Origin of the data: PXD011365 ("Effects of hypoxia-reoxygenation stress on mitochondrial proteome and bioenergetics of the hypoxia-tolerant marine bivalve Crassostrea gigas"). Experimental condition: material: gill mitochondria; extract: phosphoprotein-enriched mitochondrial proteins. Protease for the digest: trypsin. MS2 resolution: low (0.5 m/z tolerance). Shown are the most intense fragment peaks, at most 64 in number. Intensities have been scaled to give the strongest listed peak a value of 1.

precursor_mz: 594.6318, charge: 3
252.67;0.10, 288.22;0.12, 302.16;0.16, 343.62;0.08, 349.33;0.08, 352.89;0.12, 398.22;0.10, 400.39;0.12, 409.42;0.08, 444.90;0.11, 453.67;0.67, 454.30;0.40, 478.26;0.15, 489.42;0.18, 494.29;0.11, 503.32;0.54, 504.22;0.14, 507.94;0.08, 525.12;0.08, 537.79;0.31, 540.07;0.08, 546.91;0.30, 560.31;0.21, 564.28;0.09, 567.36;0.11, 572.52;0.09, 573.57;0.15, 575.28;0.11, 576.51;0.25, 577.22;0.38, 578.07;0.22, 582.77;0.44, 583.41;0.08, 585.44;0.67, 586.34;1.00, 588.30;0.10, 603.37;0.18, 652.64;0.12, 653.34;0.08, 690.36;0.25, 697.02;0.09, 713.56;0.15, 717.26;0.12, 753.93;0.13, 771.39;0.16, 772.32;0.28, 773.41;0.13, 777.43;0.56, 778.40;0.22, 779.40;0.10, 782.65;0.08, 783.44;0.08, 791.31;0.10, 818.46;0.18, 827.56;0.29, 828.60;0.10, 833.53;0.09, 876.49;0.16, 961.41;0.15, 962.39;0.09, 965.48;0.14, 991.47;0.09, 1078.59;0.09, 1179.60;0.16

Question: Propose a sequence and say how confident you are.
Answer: HSAHAVTSDVSLVEMAK [0.99]

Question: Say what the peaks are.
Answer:
  453.67 b9++
  777.43 y7
  503.32 b10++
  577.22 y5
  537.79 b11-H2O++
  546.91 b11++
  690.36 y6
  778.40 y7 iso1
  560.31 y5-NH3
  818.46 b16++
  603.37 b6 or b12++
  876.49 y8
  1179.60 y11
  302.16 b6++
  478.26 y4
  352.89 b7++
  494.29 b10-H2O++
  575.28 a6
  444.90 b9-H2O++
  791.31 b8
  252.67 b5++
  1078.59 y10
  991.47 y9
  540.07 y10++
  349.33 y3